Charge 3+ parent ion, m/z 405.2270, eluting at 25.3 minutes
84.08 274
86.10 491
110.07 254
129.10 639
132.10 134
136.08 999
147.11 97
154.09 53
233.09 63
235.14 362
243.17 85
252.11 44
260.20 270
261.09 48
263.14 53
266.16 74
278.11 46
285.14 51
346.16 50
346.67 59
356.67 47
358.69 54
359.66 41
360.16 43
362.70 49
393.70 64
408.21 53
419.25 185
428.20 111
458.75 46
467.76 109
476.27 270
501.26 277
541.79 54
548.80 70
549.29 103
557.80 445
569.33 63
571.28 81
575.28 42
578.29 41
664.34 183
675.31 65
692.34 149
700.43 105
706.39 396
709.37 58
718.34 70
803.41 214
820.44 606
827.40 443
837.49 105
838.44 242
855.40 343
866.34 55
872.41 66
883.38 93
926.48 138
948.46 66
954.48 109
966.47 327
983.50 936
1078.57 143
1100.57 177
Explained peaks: y1 +I (132.10) | y2 +K (260.20) | y5 +RFH (700.43) | y6 +H (837.49) | y6^2+ (419.25) | y7^2+ +N (476.27) | y8^2+ +Y (557.80) | b2 +VY (263.14) | b7 (954.48) | b8^2+ +K (541.79) | y2-17 (243.17) | y7-17^2+ (467.76) | y8-17^2+ (549.29) | b3-17 (360.16) | a2 (235.14) | a7 (926.48) | int NH (252.11) | int HK (266.16) | int YN (278.11) | int FH (285.14) | int NHR (408.21) | int RFHK (569.33) | int YNHR (571.28) | int HRFH (578.29) | immonium L/I (86.10) | immonium H (110.07) | immonium Y (136.08)
Rank 1: VYNHRFHKI
Posterior probability: 0.99
Chemical formula: C57H84N18O12; Monoisotopic mass: 1212.6516 Da; Precursor error: +6.2 ppm; Cleavages seen: 6 of 8; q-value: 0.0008; Neutral mass: 1212.659 Da

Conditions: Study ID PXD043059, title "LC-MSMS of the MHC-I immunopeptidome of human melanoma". Source species: Homo sapiens. Sample details: extract: MHC class I immunoprecipitated peptides. Digestion enzyme: none used. The spectra were recorded on orbitrap.